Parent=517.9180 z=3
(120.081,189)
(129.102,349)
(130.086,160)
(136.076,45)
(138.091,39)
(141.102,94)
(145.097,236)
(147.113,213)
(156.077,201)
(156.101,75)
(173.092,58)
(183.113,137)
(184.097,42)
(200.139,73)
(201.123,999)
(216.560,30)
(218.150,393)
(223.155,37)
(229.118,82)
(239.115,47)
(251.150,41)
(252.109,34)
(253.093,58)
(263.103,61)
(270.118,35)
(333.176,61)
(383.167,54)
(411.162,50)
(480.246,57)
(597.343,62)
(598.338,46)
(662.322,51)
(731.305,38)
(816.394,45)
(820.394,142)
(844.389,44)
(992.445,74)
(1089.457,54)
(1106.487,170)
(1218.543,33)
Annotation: 147.11 = y1 | 218.15 = y2 | 333.18 = y3 | 480.25 = y4 | 662.32 = y12++ | 229.12 = b2 | 129.10 = y1-H2O | 130.09 = y1-NH3 | 200.14 = y2-H2O | 201.12 = a2 | 263.10 = internal FD | 120.08 = imm. F
Peptide matches:
- DLNGDNRSSIFDAK 0.90
Modifications: none; Chemical formula: C64H102N20O25; Calculated monoisotopic mass: 1550.7325 Da; Error: -0.2 ppm; Share of listed intensity explained: 57%; Backbone bonds with an ion: 5 of 13; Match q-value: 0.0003; Specificity: one end was not made by the enzyme; Stretches of unproven order: D1-L2, N3-I10

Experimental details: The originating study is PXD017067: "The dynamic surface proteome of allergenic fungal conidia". Sample conditions: organism: Alternaria alternata; material: resting conidia. Enzyme used for proteolysis: trypsin. MS/MS acquired on Q Exactive.